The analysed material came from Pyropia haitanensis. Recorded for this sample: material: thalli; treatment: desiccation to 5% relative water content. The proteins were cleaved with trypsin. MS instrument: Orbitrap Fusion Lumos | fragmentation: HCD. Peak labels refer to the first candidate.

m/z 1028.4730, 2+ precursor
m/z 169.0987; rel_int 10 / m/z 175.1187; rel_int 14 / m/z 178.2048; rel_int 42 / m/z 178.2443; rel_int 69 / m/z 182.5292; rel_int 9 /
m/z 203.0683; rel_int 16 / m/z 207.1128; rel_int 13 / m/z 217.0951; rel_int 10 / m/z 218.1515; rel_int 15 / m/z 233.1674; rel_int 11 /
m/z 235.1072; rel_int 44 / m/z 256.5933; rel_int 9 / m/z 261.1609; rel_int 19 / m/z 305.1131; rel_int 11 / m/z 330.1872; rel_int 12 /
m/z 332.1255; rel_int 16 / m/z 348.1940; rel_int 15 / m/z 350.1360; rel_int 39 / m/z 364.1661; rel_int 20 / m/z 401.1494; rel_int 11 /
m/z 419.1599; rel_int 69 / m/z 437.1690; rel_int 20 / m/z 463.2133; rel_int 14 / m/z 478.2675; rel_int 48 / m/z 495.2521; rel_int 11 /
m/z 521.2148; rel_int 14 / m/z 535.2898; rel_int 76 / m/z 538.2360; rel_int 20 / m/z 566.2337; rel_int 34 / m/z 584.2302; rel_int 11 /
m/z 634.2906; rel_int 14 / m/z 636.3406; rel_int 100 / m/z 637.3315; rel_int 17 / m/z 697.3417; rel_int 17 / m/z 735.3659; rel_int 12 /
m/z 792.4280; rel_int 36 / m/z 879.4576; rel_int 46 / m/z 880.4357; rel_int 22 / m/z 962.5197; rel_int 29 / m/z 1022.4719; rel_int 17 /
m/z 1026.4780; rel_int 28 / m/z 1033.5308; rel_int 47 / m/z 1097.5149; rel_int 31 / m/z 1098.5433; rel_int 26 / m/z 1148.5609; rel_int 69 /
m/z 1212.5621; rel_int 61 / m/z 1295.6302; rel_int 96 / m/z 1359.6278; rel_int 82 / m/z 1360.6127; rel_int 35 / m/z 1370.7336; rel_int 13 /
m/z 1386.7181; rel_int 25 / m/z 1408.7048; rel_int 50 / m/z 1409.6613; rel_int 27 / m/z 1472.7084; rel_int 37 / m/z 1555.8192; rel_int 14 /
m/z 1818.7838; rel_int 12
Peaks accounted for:
203.0683  b2
207.1128  internal-FS-CO
218.1515  y2
233.1674  internal-FL-CO
235.1072  internal-FS
261.1609  internal-FL
332.1255  b3-H2O
348.1940  internal-SFL
350.1360  b3
419.1599  b4-H2O
437.1690  b4
478.2675  y4
535.2898  y5
566.2337  b5-H2O
584.2302  b5
636.3406  y6
792.4280  y8
879.4576  y9
1026.4780  y10
1033.5308  y11-CH4SO
1097.5149  y11
1148.5609  y12-CH4SO
1212.5621  y12
1295.6302  y13-CH4SO
1359.6278  y13
1472.7084  y14
Interpretation: SDFSFLFDAM[Oxidation]SGVTGPYAK
Reliability: secure
Modifications: oxidation on M10
Elemental formula: C94H134N20O30S
Calculated monoisotopic mass: 2054.9295 Da
Bond coverage: 14 of 18
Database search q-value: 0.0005
From protein: Uncharacterized protein (I4F81_012622, A0ACC3CJL4)
Location: 226-244
Order taken from the database: S1-D2, G12-V13, P16-Y17, A18-K19